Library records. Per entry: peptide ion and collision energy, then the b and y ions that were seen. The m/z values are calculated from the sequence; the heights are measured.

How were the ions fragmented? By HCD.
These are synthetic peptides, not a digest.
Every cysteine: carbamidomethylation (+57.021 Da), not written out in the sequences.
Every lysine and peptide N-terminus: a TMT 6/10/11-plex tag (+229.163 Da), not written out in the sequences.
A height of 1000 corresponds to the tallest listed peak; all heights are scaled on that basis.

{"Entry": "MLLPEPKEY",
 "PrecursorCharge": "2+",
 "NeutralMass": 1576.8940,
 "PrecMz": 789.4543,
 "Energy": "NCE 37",
 "peakList": {"361.2107": [500, "b1"], "474.2948": [820, "b2"], "587.3788": [620, "b3"], "634.3961": [60, "b7^2"], "668.3817": [60, "y3"], "684.4316": [30, "b4"], "698.9174": [50, "b8^2"], "765.4344": [1000, "y4"], "813.4742": [180, "b5"], "894.4770": [80, "y5"], "991.5298": [870, "y6"], "1104.6139": [170, "y7"], "1217.6979": [80, "y8"]}}

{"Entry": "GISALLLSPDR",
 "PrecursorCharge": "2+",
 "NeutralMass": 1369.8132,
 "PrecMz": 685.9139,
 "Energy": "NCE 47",
 "peakList": {"175.1190": [1000, "y1"], "287.1917": [480, "b1"], "290.1459": [40, "y2"], "387.1987": [170, "y3"], "400.2757": [190, "b2"], "474.2307": [100, "y4"], "487.3078": [340, "b3"], "558.3448": [720, "b4"], "587.3148": [50, "y5"], "671.4290": [580, "b5"], "700.3988": [30, "y6"], "784.5130": [190, "b6"], "813.4828": [20, "y7"], "884.5200": [20, "y8"], "897.5970": [20, "b7"], "971.5520": [30, "y9"], "1196.7089": [20, "b10"]}}

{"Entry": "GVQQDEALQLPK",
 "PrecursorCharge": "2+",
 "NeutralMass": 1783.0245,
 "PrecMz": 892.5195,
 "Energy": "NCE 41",
 "peakList": {"287.1917": [370, "b1"], "376.2757": [270, "y1"], "386.2601": [380, "b2"], "473.3285": [1000, "y2"], "514.3187": [320, "b3"], "586.4125": [100, "y3"], "642.3773": [140, "b4"], "714.4711": [30, "y4"], "757.4042": [470, "b5"], "827.5552": [20, "y5"], "886.4468": [370, "b6"], "898.5923": [10, "y6"], "957.4839": [380, "b7"], "1070.5680": [170, "b8"], "1198.6266": [120, "b9"], "1311.7106": [10, "b10"]}}

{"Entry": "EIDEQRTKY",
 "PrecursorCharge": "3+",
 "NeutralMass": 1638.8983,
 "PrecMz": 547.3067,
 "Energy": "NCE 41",
 "peakList": {"182.0812": [60, "y1"], "359.2128": [360, "b1"], "398.7476": [30, "y4^2"], "462.7769": [390, "y5^2"], "472.2969": [180, "b2"], "500.7667": [40, "b6^2"], "527.2982": [350, "y6^2"], "539.3391": [260, "y2"], "584.8116": [40, "y7^2"], "587.3238": [1000, "b3"], "640.3867": [290, "y3"], "716.3664": [380, "b4"], "844.4250": [100, "b5"]}}

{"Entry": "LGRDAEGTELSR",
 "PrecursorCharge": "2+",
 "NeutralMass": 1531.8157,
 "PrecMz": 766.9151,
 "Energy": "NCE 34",
 "peakList": {"175.1190": [1000, "y1"], "262.1510": [130, "y2"], "343.2543": [180, "b1"], "375.2350": [550, "y3"], "400.2757": [80, "b2"], "504.2776": [80, "y4"], "556.3768": [210, "b3"], "579.8013": [400, "b9^2"], "595.7916": [120, "y11^2"], "636.3433": [170, "b10^2"], "662.3468": [600, "y6"], "671.4038": [520, "b4"], "679.8593": [280, "b11^2"], "791.3893": [120, "y7"], "862.4265": [630, "y8"], "871.4835": [370, "b6"], "977.4534": [240, "y9"], "1029.5526": [60, "b8"], "1158.5952": [220, "b9"], "1358.7113": [140, "b11"]}}

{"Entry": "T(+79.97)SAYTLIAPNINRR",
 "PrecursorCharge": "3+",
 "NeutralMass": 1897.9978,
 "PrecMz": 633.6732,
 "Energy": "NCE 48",
 "peakList": {"166.1137": [10, "y2^2"], "175.1190": [1000, "y1"], "279.6772": [40, "y4^2"], "331.2201": [180, "y2"], "336.6986": [20, "y5^2"], "385.2250": [360, "y6^2"], "411.1842": [160, "b1"], "420.7436": [120, "y7^2"], "445.2630": [50, "y3"], "477.2856": [40, "y8^2"], "498.2162": [90, "b2"], "533.8276": [30, "y9^2"], "558.3470": [20, "y4"], "569.2534": [360, "b3"], "584.3515": [20, "y10^2"], "672.3900": [30, "y5"], "732.3167": [170, "b4"], "769.4427": [120, "y6"], "833.3644": [30, "b5"], "840.4799": [80, "y7"], "953.5639": [30, "y8"], "1066.6479": [10, "y9"]}}

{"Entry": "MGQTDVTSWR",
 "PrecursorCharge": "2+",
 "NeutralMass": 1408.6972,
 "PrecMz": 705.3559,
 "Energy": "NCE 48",
 "peakList": {"175.1190": [1000, "y1"], "361.2107": [320, "b1"], "418.2321": [190, "b2"], "448.2303": [80, "y3"], "546.2907": [260, "b3"], "549.2780": [60, "y4"], "647.3384": [70, "b4"], "648.3464": [310, "y5"], "762.3654": [560, "b5"], "763.3734": [220, "y6"], "861.4338": [50, "b6"], "864.4210": [30, "y7"], "1049.5011": [30, "y9"]}}

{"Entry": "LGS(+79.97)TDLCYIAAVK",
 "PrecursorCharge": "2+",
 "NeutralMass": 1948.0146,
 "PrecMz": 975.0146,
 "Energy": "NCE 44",
 "peakList": {"343.2543": [620, "b1"], "376.2757": [1000, "y1"], "400.2757": [390, "b2"], "475.3441": [380, "y2"], "546.3813": [330, "y3"], "617.4184": [330, "y4"], "730.5024": [100, "y5"], "783.3487": [50, "b5"], "893.5658": [40, "y6"], "896.4328": [30, "b6"], "1166.6805": [20, "y8"]}}

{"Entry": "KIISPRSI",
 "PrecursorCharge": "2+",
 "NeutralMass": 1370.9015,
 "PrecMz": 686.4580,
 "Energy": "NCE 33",
 "peakList": {"375.2350": [40, "y3"], "450.8178": [180, "b4^2"], "472.2878": [210, "y4"], "499.3441": [270, "b5^2"], "559.3198": [210, "y5"], "577.3947": [1000, "b6^2"], "587.4281": [510, "b1"], "620.9107": [310, "b7^2"], "672.4039": [240, "y6"], "700.5121": [220, "b2"], "785.4880": [260, "y7"], "813.5963": [230, "b3"], "900.6282": [210, "b4"], "997.6810": [50, "b5"]}}

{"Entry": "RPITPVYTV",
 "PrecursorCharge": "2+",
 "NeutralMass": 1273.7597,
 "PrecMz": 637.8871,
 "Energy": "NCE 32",
 "peakList": {"118.0863": [40, "y1"], "219.1339": [450, "y2"], "349.2315": [70, "b4^2"], "382.1973": [80, "y3"], "386.2713": [80, "b1"], "397.7579": [40, "b5^2"], "447.2921": [630, "b6^2"], "528.8238": [1000, "b7^2"], "578.3184": [80, "y5"], "579.3477": [810, "b8^2"], "596.4081": [20, "b3"], "697.4558": [120, "b4"], "889.5029": [10, "y8"], "893.5770": [370, "b6"], "1056.6404": [260, "b7"]}}

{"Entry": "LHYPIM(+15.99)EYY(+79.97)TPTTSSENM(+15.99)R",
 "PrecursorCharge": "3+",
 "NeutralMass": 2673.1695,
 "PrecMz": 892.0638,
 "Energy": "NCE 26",
 "peakList": {"175.1190": [40, "y1"], "322.1919": [80, "b3^2"], "343.2543": [30, "b1"], "370.7183": [80, "b4^2"], "427.2603": [160, "b5^2"], "436.1973": [50, "y3"], "480.3132": [260, "b2"], "500.7780": [320, "b6^2"], "519.7297": [380, "y9^2"], "565.2993": [630, "b7^2"], "570.2535": [150, "y10^2"], "643.3765": [530, "b3"], "646.8310": [490, "b8^2"], "652.2719": [110, "y5"], "739.3040": [210, "y6"], "768.3458": [790, "b9^2"], "773.3000": [30, "y12^2"], "818.8696": [440, "b10^2"], "840.3516": [210, "y7"], "853.5134": [240, "b5"], "911.3390": [40, "y14^2"], "917.9199": [30, "b12^2"], "941.3993": [100, "y8"], "1000.5488": [120, "b6"], "1016.4074": [120, "y16^2"], "1038.4520": [1000, "y9"], "1129.5913": [90, "b7"], "1139.4998": [320, "y10"], "1382.5294": [190, "y11"], "1535.6843": [50, "b9"], "1545.5928": [40, "y12"], "1636.7321": [60, "b10"]}}

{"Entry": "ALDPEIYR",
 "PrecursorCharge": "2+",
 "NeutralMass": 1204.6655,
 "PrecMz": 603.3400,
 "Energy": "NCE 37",
 "peakList": {"175.1190": [180, "y1"], "301.2073": [110, "b1"], "338.1823": [30, "y2"], "414.2914": [80, "b2"], "451.2664": [120, "y3"], "529.3184": [740, "b3"], "626.3711": [20, "b4"], "677.3617": [1000, "y5"], "755.4137": [210, "b5"], "792.3887": [20, "y6"], "868.4977": [60, "b6"], "905.4727": [20, "y7"], "1031.5610": [20, "b7"]}}